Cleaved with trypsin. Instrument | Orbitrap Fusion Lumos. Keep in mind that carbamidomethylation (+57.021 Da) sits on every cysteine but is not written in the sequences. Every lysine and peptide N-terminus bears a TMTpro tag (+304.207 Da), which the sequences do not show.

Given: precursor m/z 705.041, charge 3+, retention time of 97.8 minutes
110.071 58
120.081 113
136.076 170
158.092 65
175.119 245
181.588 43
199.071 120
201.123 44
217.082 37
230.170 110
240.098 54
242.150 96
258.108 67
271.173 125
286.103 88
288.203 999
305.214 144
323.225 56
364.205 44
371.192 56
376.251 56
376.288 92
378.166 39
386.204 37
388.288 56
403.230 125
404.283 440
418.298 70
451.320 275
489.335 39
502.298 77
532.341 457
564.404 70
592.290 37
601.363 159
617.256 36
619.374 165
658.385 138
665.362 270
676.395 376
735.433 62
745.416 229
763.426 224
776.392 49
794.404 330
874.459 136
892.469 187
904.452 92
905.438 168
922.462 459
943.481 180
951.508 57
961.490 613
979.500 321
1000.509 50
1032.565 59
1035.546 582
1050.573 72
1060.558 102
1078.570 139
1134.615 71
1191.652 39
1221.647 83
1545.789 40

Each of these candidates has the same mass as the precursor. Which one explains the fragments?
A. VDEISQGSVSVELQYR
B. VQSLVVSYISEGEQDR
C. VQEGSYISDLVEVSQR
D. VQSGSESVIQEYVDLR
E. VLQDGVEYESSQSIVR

The peptide is VQSGSESVIQEYVDLR (D). A count of matched b and y ions gives 2 for A, 4 for B, 3 for C, 19 for D and 2 for E.

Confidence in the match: almost certain, 99%
Annotated peaks:
immonium Y 136.076
y1-17 158.092
y1 175.119
SE-18 internal 199.071
SE internal 217.082
QE-18 internal 240.098
IQ internal 242.150
QE internal 258.108
y2-17 271.173
y2 288.203
tag ion 305.214
IQE internal 371.192
a1 376.288
YVD internal 378.166
y3-17 386.204
y3 403.230
b1 404.283
y4 502.298
b2 532.341
b3-18 601.363
b3 619.374
b4-18 658.385
y5 665.362
b4 676.395
a5 735.433
b5-18 745.416
b5 763.426
y6-18 776.392
y6 794.404
b6-18 874.459
b6 892.469
y7-18 904.452
y7-17 905.438
y7 922.462
a7 951.508
b7-18 961.490
b7 979.500
y8 1035.546
a8 1050.573
b8-18 1060.558
b8 1078.570
y9 1134.615
b9 1191.652
y10 1221.647